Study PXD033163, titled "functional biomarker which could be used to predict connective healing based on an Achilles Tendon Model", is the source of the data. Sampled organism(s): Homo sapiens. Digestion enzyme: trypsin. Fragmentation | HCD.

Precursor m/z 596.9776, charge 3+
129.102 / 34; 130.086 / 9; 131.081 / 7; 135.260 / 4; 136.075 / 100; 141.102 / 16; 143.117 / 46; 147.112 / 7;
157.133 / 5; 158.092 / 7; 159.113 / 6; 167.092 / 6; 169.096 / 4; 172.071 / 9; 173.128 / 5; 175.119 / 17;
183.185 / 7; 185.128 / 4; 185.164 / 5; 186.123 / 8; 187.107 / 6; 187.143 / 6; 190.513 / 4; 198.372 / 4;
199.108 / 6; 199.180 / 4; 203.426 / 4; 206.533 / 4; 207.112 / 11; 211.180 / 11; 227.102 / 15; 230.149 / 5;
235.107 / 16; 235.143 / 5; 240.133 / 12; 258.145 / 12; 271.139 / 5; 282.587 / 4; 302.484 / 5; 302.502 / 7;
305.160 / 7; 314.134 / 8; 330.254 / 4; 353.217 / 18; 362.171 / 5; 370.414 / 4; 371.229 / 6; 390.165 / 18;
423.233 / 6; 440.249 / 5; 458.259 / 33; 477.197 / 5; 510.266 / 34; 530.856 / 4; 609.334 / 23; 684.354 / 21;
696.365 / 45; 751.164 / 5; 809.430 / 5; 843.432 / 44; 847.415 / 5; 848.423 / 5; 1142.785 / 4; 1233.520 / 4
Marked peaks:
175.119 y1
423.233 y3
510.266 y4
609.334 y5
696.365 y6
843.432 y7
258.145 b2
371.229 b3
458.259 b4
684.354 b6
847.415 b7
158.092 y1-17
305.160 y2-17
240.133 b2-18
353.217 b3-18
440.249 b4-18
143.117 a1
230.149 a2
159.113 internal-SV-28
169.096 internal-SV-18
187.107 internal-SV
199.108 internal-PE-28
207.112 internal-FS-28
227.102 internal-PE
235.107 internal-FS
314.134 internal-SPE
390.165 internal-PEY
477.197 internal-SPEY
136.075 imm(Y)
Leading candidate: (cam)-ISLSPEYVFSVSTFR 70%